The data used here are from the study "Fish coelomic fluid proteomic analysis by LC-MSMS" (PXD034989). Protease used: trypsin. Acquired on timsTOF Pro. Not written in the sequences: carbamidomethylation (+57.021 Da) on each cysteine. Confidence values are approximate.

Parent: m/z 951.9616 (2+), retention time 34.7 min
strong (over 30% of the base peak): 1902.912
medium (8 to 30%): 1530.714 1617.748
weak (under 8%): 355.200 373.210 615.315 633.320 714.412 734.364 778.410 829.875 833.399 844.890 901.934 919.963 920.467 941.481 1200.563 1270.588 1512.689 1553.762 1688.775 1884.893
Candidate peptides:
1) TLASPYAEEYKEQM[Oxidation]VK | 90%
Modifications: oxidation on M14 | Formula: C84H131N19O29S | Theoretical neutral mass: 1901.9081 Da | Error: +0.3 ppm | Matched intensity: 90% | Backbone bonds with an ion: 7 of 15 | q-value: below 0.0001 | Protein match: Apolipoprotein A-I-2 (O57524) | Residues: 203-218 | Stretches of unproven order: T1-L2, P5-Y6, A7-E8, K11-K16
Matched peaks: 355.200 -> b_4-H2O, 373.210 -> b_4, 615.315 -> b_6-H2O, 633.320 -> b_6, 714.412 -> y_6-CH4SO, 778.410 -> y_6, 833.399 -> b_8, 844.890 -> y_14++, 919.963 -> precursor-CH4SO++, 941.481 -> y_7, 1270.588 -> y_10, 1512.689 -> y_12-H2O, 1530.714 -> y_12, 1617.748 -> y_13, 1688.775 -> y_14, 1902.912 -> precursor